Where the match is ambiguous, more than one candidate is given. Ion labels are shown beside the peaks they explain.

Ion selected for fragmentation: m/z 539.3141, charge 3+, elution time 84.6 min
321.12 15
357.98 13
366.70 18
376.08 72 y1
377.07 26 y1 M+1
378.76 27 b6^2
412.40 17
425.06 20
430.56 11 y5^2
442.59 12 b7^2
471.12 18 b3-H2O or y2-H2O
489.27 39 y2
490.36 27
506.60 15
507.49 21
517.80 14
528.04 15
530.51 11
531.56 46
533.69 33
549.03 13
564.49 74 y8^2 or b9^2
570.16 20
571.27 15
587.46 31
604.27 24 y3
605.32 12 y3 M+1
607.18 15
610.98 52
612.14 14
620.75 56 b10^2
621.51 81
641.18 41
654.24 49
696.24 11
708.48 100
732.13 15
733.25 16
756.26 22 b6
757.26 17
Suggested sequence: [+229.1629]-AMGPGIQQDIK[+229.1629] (very high, 99%)
Modified residues: a TMT 6/10/11-plex tag on the N-terminus and a TMT 6/10/11-plex tag on K11
Elemental formula: C65[13C]8H124N16[15N]2O20S
Calculated monoisotopic mass: 1614.9169 Da
Matched intensity: 34%
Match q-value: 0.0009
Neutral mass: 1614.920 Da

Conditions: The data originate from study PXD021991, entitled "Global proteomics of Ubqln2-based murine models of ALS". The study covers Homo sapiens and Mus musculus. Sample conditions: material: hippocampus; tmt channels: Ubqln2 knockout and wild type littermates mixed; method: TMT10-plex SPS-MS3, Orbitrap Fusion; fraction: 7. Digestion was done with trypsin. Fragmentation by CID. Fragment tolerance: 0.5 m/z.